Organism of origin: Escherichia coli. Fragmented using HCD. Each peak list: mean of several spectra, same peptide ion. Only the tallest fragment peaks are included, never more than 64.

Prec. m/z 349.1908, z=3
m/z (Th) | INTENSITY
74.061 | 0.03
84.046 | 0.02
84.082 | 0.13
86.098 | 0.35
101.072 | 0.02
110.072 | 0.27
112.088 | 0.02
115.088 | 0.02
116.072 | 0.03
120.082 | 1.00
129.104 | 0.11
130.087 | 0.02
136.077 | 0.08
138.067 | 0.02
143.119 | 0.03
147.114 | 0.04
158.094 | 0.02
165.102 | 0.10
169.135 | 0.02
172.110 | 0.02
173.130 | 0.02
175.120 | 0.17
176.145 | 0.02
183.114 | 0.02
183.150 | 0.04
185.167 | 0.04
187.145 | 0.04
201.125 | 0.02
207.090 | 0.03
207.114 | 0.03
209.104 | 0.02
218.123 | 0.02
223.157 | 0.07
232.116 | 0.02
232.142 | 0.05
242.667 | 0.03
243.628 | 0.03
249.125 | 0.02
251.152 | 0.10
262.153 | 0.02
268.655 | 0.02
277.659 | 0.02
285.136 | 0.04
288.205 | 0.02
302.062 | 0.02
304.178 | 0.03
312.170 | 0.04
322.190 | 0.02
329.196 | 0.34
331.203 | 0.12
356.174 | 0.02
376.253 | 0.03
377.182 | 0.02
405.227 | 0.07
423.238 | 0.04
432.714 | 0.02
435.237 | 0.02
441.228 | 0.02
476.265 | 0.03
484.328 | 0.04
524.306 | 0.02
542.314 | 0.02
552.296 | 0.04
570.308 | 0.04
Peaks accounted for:
m/z 175.120: y1
m/z 232.142: y2
m/z 329.196: y3
m/z 165.102: y3^2
m/z 476.265: y4
m/z 312.170: y5^2
m/z 251.152: b2
m/z 322.190: b3
m/z 423.238: b4
m/z 570.308: b5
m/z 158.094: y1-NH3
m/z 304.178: b3-H2O
m/z 405.227: b4-H2O
m/z 552.296: b5-H2O
m/z 223.157: a2
m/z 542.314: a5
m/z 249.125: internal TF
m/z 74.061: Imm-T
m/z 86.098: Imm-L/I
m/z 110.072: Imm-H
m/z 112.088: Imm-R-NH3
m/z 120.082: Imm-F
Peptide call: HIATFFPGR
Estimated probability: 99%
Modifications: none | Matched intensity: 68% | Taxon: Escherichia coli